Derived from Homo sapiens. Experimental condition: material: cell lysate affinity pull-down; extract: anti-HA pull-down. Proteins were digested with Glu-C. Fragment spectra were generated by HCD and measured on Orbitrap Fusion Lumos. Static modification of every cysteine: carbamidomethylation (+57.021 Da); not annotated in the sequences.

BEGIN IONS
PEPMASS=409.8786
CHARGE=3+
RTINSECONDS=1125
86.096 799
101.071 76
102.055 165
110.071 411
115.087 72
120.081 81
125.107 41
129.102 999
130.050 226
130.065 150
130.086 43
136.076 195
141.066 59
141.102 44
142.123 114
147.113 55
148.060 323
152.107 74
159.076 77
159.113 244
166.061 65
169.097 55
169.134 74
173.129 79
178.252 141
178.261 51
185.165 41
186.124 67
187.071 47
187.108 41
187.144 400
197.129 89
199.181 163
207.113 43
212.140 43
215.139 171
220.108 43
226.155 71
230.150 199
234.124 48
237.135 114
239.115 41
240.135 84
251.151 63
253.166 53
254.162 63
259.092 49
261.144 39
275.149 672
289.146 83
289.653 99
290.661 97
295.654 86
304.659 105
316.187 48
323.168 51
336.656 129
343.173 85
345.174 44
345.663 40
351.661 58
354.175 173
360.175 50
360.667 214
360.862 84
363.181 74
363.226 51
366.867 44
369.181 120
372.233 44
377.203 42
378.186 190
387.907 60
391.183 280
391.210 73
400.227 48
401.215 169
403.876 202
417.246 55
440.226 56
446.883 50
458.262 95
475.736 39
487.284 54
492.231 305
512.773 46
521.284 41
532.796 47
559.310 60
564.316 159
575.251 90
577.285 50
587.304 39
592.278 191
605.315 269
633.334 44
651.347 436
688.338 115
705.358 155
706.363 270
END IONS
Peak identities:
y1	148.060
y2	261.144
y3	417.246
y4	564.316
y5	651.347
y8²⁺	521.284
b2	187.071
b3	343.173
b4	440.226
b5	577.285
b5²⁺	289.146
y1-H2O	130.050
y5-H2O	633.334
y8-NH3²⁺	512.773
b8-NH3²⁺	475.736
a2	159.076
precursor-H2O³⁺	403.876
internal-SFR	391.210
immonium L/I	86.096
immonium E	102.055
immonium H	110.071
immonium F	120.081
Putative peptide: GERPHSFRLE
Conf.: secure, 99%
Mods: none; Molecular formula: C53H82N18O16; Calculated monoisotopic mass: 1226.6156 Da; Mass error: -1.3 ppm; Explained intensity: 28%; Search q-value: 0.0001; Protein: U4/U6.U5 tri-snRNP-associated protein 1 (SART1, O43290); Position in protein: 343-352; Protein's organism: Homo sapiens; Precursor neutral mass: 1226.614 Da